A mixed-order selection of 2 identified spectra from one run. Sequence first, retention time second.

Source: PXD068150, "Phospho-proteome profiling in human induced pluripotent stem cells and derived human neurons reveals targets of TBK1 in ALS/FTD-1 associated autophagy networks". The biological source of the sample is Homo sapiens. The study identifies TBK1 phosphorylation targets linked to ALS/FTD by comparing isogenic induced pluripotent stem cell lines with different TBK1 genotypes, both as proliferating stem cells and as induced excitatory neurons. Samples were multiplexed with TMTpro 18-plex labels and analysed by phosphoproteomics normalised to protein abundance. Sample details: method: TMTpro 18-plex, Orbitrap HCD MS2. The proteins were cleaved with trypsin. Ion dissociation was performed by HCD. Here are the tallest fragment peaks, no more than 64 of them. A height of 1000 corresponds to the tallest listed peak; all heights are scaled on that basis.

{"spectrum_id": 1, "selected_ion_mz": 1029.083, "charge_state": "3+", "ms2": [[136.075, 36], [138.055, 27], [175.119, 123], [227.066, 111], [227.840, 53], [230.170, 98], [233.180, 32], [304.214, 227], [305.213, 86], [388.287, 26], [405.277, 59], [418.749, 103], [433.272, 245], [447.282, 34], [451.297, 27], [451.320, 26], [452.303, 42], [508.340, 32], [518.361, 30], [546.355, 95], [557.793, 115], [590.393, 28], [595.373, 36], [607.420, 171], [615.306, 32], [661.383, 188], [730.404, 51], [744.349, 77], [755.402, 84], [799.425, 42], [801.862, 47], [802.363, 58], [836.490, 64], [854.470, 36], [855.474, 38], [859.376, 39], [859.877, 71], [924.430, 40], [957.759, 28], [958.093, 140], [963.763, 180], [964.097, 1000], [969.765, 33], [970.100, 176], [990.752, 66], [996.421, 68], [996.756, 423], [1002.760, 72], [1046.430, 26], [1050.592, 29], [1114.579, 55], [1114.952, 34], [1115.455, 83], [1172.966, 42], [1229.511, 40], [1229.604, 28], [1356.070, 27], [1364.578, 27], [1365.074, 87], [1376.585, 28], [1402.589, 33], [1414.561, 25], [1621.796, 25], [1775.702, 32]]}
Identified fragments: [(175.119, "y1 +R"), (607.420, "y2 +K(+304.21)"), (304.214, "y2++"), (836.490, "y4 +ND"), (418.749, "y4++"), (1114.579, "y6 +YD"), (557.793, "y6++"), (1229.604, "y7 +D"), (615.306, "y7++"), (744.349, "y9++ +EE"), (801.862, "y10++ +D"), (859.376, "y11++ +D"), (433.272, "b1 +(+304.21)-Q"), (546.355, "b2 +I"), (661.383, "b3 +D"), (590.393, "y2-NH3"), (730.404, "b4-H3PO4"), (405.277, "a1"), (518.361, "a2"), (996.421, "parent-H3PO4+++"), (136.075, "immonium Y"), (305.213, "cleaved tag"), (802.363, "y10++ iso1"), (859.877, "y11++ iso1")]
Call: (+304.21)-QIDS(+79.97)S(+79.97)EEDDDEEDYDNDK(+304.21)R
Est. probability: 0.99
Elution time: 131.4 minutes

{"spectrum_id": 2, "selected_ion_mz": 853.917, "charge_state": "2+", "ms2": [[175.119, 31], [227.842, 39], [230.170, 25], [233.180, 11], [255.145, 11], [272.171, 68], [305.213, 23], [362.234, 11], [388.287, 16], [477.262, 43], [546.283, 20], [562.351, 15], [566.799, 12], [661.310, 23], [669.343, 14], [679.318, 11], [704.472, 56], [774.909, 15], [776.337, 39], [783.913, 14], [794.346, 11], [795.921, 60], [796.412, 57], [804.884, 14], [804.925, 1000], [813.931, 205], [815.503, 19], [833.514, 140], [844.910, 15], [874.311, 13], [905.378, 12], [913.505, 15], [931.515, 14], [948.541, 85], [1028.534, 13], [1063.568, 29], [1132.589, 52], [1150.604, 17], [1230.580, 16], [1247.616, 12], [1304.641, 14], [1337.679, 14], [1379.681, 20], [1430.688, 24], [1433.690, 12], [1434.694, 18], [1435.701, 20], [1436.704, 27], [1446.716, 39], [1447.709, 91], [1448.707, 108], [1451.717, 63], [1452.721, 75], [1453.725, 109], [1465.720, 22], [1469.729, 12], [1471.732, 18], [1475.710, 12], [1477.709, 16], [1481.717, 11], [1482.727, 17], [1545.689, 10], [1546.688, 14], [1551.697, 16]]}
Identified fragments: [(175.119, "y1 +R"), (272.171, "y2 +P"), (704.472, "y3 +K(+304.21)"), (833.514, "y4 +E"), (948.541, "y5 +D"), (1063.568, "y6 +D"), (362.234, "b1 +(+304.21)-G"), (477.262, "b2 +D"), (874.311, "b5 +S(+79.97)DD"), (255.145, "y2-NH3"), (815.503, "y4-H2O"), (931.515, "y5-NH3"), (1132.589, "y7-H3PO4"), (566.799, "y7-H3PO4++"), (1247.616, "y8-H3PO4"), (546.283, "b3-H3PO4"), (661.310, "b4-H3PO4"), (776.337, "b5-H3PO4"), (905.378, "b6-H3PO4"), (1337.679, "b7-H3PO4"), (669.343, "b7-H3PO4++"), (804.925, "parent-H3PO4++"), (844.910, "parent-H2O++"), (562.351, "internal EK(+304.21)"), (305.213, "cleaved tag")]
Call: (+304.21)-GDS(+79.97)DDEK(+304.21)PR
Est. probability: 0.99
Elution time: 86.3 minutes